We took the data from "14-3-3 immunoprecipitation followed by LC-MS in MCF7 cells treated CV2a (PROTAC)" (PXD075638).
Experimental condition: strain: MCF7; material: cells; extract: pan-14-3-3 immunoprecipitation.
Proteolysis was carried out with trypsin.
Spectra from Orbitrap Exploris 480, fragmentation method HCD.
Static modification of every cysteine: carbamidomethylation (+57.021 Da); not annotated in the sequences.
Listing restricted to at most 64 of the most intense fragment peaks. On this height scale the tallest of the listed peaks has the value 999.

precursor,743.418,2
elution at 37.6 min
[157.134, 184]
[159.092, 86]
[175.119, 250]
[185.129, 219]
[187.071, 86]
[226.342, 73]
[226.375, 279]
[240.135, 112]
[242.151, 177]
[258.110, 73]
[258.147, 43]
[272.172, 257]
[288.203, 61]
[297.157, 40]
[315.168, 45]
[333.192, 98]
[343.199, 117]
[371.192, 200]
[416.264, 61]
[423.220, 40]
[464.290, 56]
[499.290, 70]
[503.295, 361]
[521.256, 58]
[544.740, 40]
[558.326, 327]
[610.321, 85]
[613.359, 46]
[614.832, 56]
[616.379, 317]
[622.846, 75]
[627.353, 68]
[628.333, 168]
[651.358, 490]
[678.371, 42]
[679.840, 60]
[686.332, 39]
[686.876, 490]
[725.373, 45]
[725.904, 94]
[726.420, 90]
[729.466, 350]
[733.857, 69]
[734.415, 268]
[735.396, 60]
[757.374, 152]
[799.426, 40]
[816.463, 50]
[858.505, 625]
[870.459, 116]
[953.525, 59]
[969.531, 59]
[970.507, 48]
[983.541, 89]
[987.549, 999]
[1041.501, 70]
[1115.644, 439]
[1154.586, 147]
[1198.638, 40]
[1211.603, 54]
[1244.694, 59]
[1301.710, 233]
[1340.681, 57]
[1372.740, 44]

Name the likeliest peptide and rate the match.
1) LAGEKEELLSQIR [0.99]

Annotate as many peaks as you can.
y(8) = 987.549; y(7) = 858.505; y(11)^2 = 651.358; y(12)^2 = 686.876; y(9) = 1115.644; y(4) = 503.295; y(6) = 729.466; y(9)^2 = 558.326; y(5) = 616.379; parent-H2O^2 = 734.415; y(1) = 175.119; y(11) = 1301.710; b(2) = 185.129; b(4) = 371.192; a(2) = 157.134; b(3) = 242.151; b(6) = 628.333; b(7) = 757.374; a(4) = 343.199; b(8) = 870.459; EK-H2O internal = 240.135; b(9) = 983.541; GE internal = 187.071; b(6)-H2O = 610.321; y(10)^2 = 622.846; AGE internal = 258.110; b(5) = 499.290; y(3) = 416.264; y(2) = 288.203; y(8)-H2O = 969.531; y(10) = 1244.694; GEK internal = 315.168; y(12) = 1372.740; EK internal = 258.147; GEK-H2O internal = 297.157; b(11) = 1198.638

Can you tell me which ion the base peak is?
The peak at m/z 987.549 is assigned to y(8), which represents the last 8 residues (EELLSQIR), charge 1+.

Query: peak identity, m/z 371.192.
For m/z 371.192, the assignment is b(4): the first 4 residues (LAGE), charge 1+.

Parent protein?
Leucine-rich repeat flightless-interacting protein 2 (LRRFIP2, Q9Y608), residues 573 to 585.

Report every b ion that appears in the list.
b2, b3, b4, b5, b6, b7, b8, b9 and b11.